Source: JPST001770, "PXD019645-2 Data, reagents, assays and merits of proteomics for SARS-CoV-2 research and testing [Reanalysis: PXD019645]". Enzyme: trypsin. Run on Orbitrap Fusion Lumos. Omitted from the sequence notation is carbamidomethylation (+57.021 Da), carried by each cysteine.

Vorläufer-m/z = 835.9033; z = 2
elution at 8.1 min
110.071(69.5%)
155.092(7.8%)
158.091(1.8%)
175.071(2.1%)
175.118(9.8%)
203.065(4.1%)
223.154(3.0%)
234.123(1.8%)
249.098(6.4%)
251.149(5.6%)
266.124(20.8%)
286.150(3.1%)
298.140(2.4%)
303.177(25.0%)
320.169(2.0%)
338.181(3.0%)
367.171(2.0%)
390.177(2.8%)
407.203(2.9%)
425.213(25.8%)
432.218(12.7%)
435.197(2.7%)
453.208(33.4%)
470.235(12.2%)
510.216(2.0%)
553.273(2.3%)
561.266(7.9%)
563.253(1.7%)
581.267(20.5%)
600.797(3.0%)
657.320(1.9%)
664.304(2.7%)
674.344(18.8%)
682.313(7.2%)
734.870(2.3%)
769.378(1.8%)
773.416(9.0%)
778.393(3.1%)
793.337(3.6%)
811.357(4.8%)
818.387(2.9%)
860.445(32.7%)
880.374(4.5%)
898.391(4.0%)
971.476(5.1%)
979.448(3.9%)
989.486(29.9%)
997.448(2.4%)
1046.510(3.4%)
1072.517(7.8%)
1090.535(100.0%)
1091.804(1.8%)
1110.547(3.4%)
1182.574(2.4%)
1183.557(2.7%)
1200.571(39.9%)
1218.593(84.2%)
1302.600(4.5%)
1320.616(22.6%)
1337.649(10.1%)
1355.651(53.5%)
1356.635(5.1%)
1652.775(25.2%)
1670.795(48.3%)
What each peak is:
imm. H	110.071
y1-NH3	158.091
a2	175.071
y1	175.118
b2	203.065
int. LH-CO	223.154
int. LH	251.149
int. HQ	266.124
y2-NH3	286.150
b3-H2O	298.140
y2	303.177
int. SLH-H2O	320.169
int. SLH	338.181
int. HQT	367.171
a4	425.213
y3	432.218
b4-H2O	435.197
b4	453.208
a5	553.273
y4	561.266
b5-H2O	563.253
b5	581.267
y10-H2O²⁺	600.797
y5-NH3	657.320
b6-H2O	664.304
y5	674.344
b6	682.313
y12²⁺	734.870
y13-H2O²⁺	769.378
y6	773.416
y13²⁺	778.393
b7	811.357
y7	860.445
b8-H2O	880.374
b8	898.391
y8-H2O	971.476
b9-H2O	979.448
y8	989.486
b9	997.448
y9-H2O	1072.517
y9	1090.535
b10	1110.547
y10	1218.593
y11-H2O	1337.649
y11	1355.651
precursor	1670.795
Ranking:
1. DSLHQTESVLEEQR: secure
PTMs: none
Calculated monoisotopic mass: 1669.7907 Da
Precursor error: +0.8 ppm
Explained intensity: 82%
Bonds covered: 13 of 13
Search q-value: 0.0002
Order not fixed by the main ion series: none